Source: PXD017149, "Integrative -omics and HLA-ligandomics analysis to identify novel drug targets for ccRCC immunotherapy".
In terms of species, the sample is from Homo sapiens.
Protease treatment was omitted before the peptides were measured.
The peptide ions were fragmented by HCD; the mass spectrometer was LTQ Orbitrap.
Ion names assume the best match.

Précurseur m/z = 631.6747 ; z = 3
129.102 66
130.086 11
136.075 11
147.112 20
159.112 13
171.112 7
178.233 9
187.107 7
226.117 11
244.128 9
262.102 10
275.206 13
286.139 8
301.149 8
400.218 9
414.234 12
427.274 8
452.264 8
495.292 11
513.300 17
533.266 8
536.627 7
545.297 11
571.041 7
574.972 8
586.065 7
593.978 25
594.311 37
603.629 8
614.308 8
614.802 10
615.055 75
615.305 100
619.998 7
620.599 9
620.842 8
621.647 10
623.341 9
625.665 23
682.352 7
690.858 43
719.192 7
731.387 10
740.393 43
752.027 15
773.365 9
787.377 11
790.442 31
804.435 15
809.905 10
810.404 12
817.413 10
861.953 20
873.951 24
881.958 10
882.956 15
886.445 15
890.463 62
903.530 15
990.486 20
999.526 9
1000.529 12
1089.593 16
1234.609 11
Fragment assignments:
147.112: y1
275.206: y2
790.442: y6
903.530: y7
452.264: y7(2+)
1089.593: y9
545.297: y9(2+)
690.858: y11(2+)
740.393: y12(2+)
536.627: y13(3+)
861.953: y14(2+)
574.972: y14(3+)
890.463: y15(2+)
593.978: y15(3+)
171.112: b2
286.139: b3
414.234: b4
513.300: b5
990.486: b9
809.905: b14(2+)
873.951: b15(2+)
129.102: y1-18
130.086: y1-17
682.352: y11-17(2+)
731.387: y12-18(2+)
881.958: y15-17(2+)
495.292: b5-18
625.665: precursor-18(3+)
244.128: int(DK)
301.149: int(GDK)
400.218: int(GDKV)
136.075: Imm-Y
594.311: y15(3+) isotope
810.404: b14(2+) isotope
Interpretation: IGDKVYQGEITEREKK
Confidence: secure
Modifications: none | Chemical formula: C82H137N23O28 | Cleavages seen: 10 of 15 | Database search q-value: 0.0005 | Protein match: Inter-alpha-trypsin inhibitor heavy chain H5 (ITIH5, Q86UX2) | Protein's organism: Homo sapiens | Neutral mass: 1892.002 Da | Order not shown by the fragments: Y6-Q7, G8-E9, T11-E14